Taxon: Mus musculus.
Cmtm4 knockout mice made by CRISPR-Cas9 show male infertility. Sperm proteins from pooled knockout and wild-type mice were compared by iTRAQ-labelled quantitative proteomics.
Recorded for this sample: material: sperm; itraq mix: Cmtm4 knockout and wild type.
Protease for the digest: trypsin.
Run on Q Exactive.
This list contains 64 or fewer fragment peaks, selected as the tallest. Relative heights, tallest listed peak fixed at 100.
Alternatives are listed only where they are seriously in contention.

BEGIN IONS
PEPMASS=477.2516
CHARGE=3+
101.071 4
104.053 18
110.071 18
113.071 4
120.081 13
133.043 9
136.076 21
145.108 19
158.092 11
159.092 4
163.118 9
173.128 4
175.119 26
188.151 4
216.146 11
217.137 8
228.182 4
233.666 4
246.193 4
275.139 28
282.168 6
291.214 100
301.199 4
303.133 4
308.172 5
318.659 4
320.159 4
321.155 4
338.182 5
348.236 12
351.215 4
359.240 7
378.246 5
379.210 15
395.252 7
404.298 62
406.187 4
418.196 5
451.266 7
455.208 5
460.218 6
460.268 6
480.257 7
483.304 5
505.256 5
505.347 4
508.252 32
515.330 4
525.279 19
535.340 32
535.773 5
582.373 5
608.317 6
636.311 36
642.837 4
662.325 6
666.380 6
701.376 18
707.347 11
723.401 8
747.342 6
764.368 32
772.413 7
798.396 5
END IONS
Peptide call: [iTRAQ4plex]-AYEQAGMMLK[iTRAQ4plex], high, 99%
Chemical formula: C57[13C]6H104N14[15N]2O17S2 | Calculated mass: 1428.7349 Da | Precursor error: -1.3 ppm | Backbone bonds with an ion: 9 of 9 | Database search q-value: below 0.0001 | Source protein: Gamma-soluble NSF attachment protein (Napg, Q9CWZ7) | Neutral mass: 1428.733 Da
Annotation: y1 = 291.214, y2 = 404.298, y3 = 535.340, y4 = 666.380, y5 = 723.401, y7 3+ = 308.172, b1 = 216.146, b2 = 379.210, b3 = 508.252, b4 = 636.311, b5 = 707.347, b6 = 764.368, b6-NH3 = 747.342, a1 = 188.151, a2 = 351.215, a3 = 480.257, a4 = 608.317, Imm-Q = 101.071, Imm-M = 104.053, Imm-Y = 136.076, tag ion = 145.108